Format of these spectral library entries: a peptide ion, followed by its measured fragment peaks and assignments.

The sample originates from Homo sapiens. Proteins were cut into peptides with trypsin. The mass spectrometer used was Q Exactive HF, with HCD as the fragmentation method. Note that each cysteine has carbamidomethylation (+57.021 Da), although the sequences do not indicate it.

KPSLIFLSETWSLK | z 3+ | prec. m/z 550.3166
120.081: 999 [Imm-F] / 126.055: 25 / 129.102: 204 [y1-H2O] / 130.065: 116 / 130.086: 103 [y1-NH3] / 147.047: 41 /
147.113: 202 [y1] / 149.045: 32 / 154.050: 35 / 159.092: 212 [Imm-W] / 167.055: 41 / 167.081: 32 [internal-PS-H2O] /
169.133: 26 / 173.128: 89 [internal-SL-CO] / 183.113: 29 [internal-SL-H2O] / 185.092: 55 [internal-PS] / 187.086: 22 / 188.071: 22 /
189.087: 115 [internal-SE-CO] / 199.072: 25 [internal-SE-H2O] / 201.124: 73 [internal-SL] / 210.025: 22 / 217.082: 115 [internal-SE] / 221.085: 77 /
225.043: 91 / 226.155: 132 [b2] / 233.131: 35 / 233.165: 121 [internal-IF-CO] / 239.095: 223 / 242.186: 23 [y2-H2O] /
256.109: 25 / 260.139: 33 [internal-TW-CO] / 260.197: 125 [y2] / 261.159: 47 [internal-IF] / 280.165: 105 [internal-PSL-H2O] / 288.134: 82 [internal-TW] /
292.129: 30 / 295.103: 57 / 298.176: 165 [internal-PSL] / 299.062: 47 / 300.119: 37 [internal-SET-H2O] / 304.006: 70 /
304.027: 34 / 313.187: 25 [b3] / 314.207: 33 [internal-SLI] / 318.129: 72 [internal-SET] / 339.239: 40 / 347.229: 321 [y3] /
348.192: 31 [internal-FLS] / 357.155: 41 [internal-TWS-H2O] / 369.122: 53 / 369.191: 31 / 373.223: 61 / 375.166: 33 [internal-TWS] /
383.265: 86 / 408.260: 28 [b4-H2O] / 411.260: 133 [internal-PSLI] / 416.713: 42 [y7-H2O^2+] / 426.271: 169 [b4] / 460.254: 34 /
468.188: 28 / 470.239: 28 / 482.225: 31 / 486.198: 52 / 500.236: 23 / 504.209: 26 [internal-SETW] /
507.271: 32 / 511.361: 68 [a5] / 521.344: 56 [b5-H2O] / 533.309: 213 [y4] / 539.355: 708 [b5] / 540.317: 48 /
546.787: 24 [y9-H2O^2+] / 555.220: 40 / 555.330: 24 / 558.329: 70 [internal-PSLIF] / 573.229: 51 / 573.341: 99 /
591.239: 23 / 634.356: 405 [y5] / 641.401: 27 / 658.428: 131 [a6] / 668.302: 34 / 668.412: 62 [b6-H2O] /
686.423: 978 [b6] / 745.387: 83 [y6-H2O] / 763.398: 289 [y6] / 771.507: 24 [a7] / 799.508: 190 [b7] / 832.419: 135 [y7-H2O] /
838.413: 25 / 850.430: 857 [y7] / 851.348: 27 / 860.410: 36 / 868.529: 34 [b8-H2O] / 886.538: 30 [b8] /
945.500: 55 [y8-H2O] / 963.514: 174 [y8] / 1092.568: 28 [y9-H2O] / 1110.573: 26 [y9]
Certainty: 99%

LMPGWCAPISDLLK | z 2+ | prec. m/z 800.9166
120.081: 62 / 124.112: 20 / 127.086: 25 [internal-PG-CO] / 129.102: 115 [y1-H2O] / 130.086: 112 [y1-NH3] / 132.081: 21 /
133.043: 16 [Imm-C(cam)] / 136.076: 81 / 147.106: 16 / 147.113: 200 [y1] / 155.082: 123 [internal-PG] / 159.092: 349 [Imm-W] /
159.113: 33 / 169.134: 265 / 175.119: 21 / 178.053: 25 / 183.149: 18 [internal-PI-CO] / 185.128: 27 /
185.165: 43 / 187.108: 22 / 201.123: 20 [internal-IS] / 210.025: 22 / 211.144: 18 [internal-PI] / 217.137: 233 [a2] /
225.098: 28 / 226.082: 65 / 230.113: 18 / 233.059: 18 / 243.109: 25 / 244.108: 33 [internal-GW] /
245.131: 69 [b2] / 258.144: 23 / 260.197: 86 [y2] / 270.144: 18 / 277.118: 21 / 295.139: 25 /
304.008: 77 / 310.176: 81 / 313.165: 70 / 316.150: 23 [internal-ISD] / 319.122: 17 [internal-WC-CO] / 329.092: 20 /
341.161: 243 [internal-PGW] / 347.117: 30 [internal-WC] / 355.069: 39 / 358.187: 30 / 373.133: 22 / 373.281: 77 [y3] /
384.164: 20 / 393.241: 20 [y7^2+] / 410.182: 39 / 413.203: 68 [internal-PISD] / 418.154: 20 [internal-WCA] / 421.208: 21 /
428.177: 18 / 441.107: 23 / 454.243: 27 / 456.118: 19 / 458.133: 43 / 473.196: 69 /
481.219: 43 / 488.308: 34 [y4] / 496.240: 59 / 501.192: 145 [internal-PGWC] / 526.288: 35 [internal-PISDL] / 541.208: 22 /
544.233: 78 / 569.201: 17 / 571.214: 30 / 572.228: 175 [internal-PGWCA] / 575.341: 86 [y5] / 593.302: 27 [y10-NH3^2+] /
597.323: 23 / 601.817: 60 [y10^2+] / 609.323: 59 / 639.371: 37 [internal-PISDLL] / 678.852: 999 [y12^2+] / 688.424: 20 [y6] /
720.358: 24 / 737.381: 34 / 744.369: 30 [y13^2+] / 757.351: 24 / 782.364: 46 / 785.392: 22 /
785.476: 538 [y7] / 791.857: 32 / 856.513: 338 [y8] / 866.425: 56 / 984.421: 131 / 999.519: 28 [y9-NH3] /
1013.494: 87 / 1016.543: 387 [y9] / 1097.508: 56 / 1126.579: 24 / 1202.623: 92 [y10] / 1210.583: 35 /
1211.602: 21 / 1259.646: 188 [y11] / 1356.700: 160 [y12] / 1359.621: 17
Certainty: 99%